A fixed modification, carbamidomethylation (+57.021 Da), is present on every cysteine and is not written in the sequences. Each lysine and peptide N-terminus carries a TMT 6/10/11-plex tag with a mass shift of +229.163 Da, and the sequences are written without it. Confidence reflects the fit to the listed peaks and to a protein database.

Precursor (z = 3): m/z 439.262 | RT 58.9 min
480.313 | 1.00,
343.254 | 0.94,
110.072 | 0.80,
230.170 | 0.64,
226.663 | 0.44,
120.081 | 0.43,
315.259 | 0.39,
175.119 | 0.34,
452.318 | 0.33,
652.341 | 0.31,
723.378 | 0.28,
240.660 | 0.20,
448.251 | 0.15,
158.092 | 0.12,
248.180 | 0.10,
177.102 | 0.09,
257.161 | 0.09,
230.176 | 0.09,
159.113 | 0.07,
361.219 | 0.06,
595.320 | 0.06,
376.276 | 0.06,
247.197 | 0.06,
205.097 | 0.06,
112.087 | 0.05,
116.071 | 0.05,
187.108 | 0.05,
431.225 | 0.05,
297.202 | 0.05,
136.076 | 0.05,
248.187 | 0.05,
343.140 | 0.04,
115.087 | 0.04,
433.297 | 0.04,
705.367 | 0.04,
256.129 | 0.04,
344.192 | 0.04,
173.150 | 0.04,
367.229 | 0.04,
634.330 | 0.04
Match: LHLAGFSSVR
Probability correct: 99%
Alternatives: none in contention
PTMs: only the fixed ones
Molecular formula: C57[13C]4H99N16[15N]O15
Monoisotopic mass: 1314.7611 Da
Share of listed intensity explained: 85%
Cleavages seen: 8 of 9
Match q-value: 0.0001
Measured neutral mass: 1314.764 Da
Residues the ladder does not order: S8-V9
Peak assignments: y_1+ at 175.119, y_3+ at 361.219, y_4+ at 448.251, y_5+ at 595.320, y_6+ at 652.341, y_7+ at 723.378, b_1+ at 343.254, b_2+ at 480.313, b_2++ at 240.660, b_3++ at 297.202, y_1-NH3+ at 158.092, y_2-NH3+ at 257.161, y_3-NH3+ at 344.192, y_4-NH3+ at 431.225, y_6-H2O+ at 634.330, y_7-H2O+ at 705.367, a_1+ at 315.259, a_2+ at 452.318, int SV-CO at 159.113, int GF-CO at 177.102, int SV at 187.108, int GF at 205.097, H immonium at 110.072, R-NH3 immonium at 112.087, F immonium at 120.081, cleaved tag at 230.170

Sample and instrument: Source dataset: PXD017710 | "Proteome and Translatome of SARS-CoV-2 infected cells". Biological source: Homo sapiens. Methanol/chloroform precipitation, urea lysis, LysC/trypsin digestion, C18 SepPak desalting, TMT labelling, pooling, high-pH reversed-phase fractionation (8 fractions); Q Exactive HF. Sample details: run type: fraction series; material: cells; fraction: 8. Proteolysis: trypsin. The instrument was Q Exactive HF, and the fragmentation method was HCD.